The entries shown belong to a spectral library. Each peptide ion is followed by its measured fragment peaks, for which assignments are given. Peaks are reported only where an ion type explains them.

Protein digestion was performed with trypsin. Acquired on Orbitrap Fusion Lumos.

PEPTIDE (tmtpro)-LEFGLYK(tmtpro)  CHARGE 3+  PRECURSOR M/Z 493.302
120.081:24 imm(F)
136.075:52 imm(Y)
305.213:9 intact tag
307.695:7 y2++
390.303:11 a1
418.298:28 b1
451.319:99 y1
519.345:7 a2
547.340:70 b2
614.382:64 y2
666.413:5 a3
694.410:19 b3
723.431:2 a4
733.420:2 b4-H2O
751.429:100 b4
784.488:4 y4
836.520:11 a5
864.514:13 b5
Assignment confidence: near certain

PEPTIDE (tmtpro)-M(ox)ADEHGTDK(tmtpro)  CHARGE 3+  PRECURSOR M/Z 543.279
110.071:68 imm(H)
305.213:41 intact tag
451.322:44 y1
452.254:40 b1
521.946:33 parent-CH4SO+++
566.347:52 y2
574.316:91 b3-CH4SO
667.389:35 y3
724.415:100 y4
Assignment confidence: near certain

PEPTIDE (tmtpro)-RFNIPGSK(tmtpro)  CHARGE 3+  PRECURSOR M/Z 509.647
305.213:20 intact tag
346.717:17 y4++
361.717:39 b3++
451.320:32 y1
538.352:20 y2
595.372:36 y3
692.426:100 y4
705.400:60 b3-NH3
722.424:24 b3
807.515:50 a4
818.484:18 b4-NH3
835.510:17 b4
Assignment confidence: near certain